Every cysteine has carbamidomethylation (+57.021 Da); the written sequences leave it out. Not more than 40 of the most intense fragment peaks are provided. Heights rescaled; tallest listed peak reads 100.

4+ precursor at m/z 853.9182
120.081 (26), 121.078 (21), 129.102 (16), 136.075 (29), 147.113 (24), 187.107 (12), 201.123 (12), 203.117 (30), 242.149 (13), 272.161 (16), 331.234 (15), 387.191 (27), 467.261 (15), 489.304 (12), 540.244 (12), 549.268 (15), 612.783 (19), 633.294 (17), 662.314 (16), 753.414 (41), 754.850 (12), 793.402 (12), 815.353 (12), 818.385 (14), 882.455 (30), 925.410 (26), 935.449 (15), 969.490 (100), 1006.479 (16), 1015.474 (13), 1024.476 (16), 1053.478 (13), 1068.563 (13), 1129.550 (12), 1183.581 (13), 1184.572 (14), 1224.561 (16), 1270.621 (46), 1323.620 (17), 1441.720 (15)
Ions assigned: -
First choice: no peptide assigned
Observed mass: 3411.644 Da

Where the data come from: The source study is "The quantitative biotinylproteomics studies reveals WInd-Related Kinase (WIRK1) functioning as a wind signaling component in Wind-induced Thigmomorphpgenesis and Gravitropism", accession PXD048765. The sample analysed here came from Arabidopsis thaliana. Acquisition was done on Orbitrap Fusion Lumos.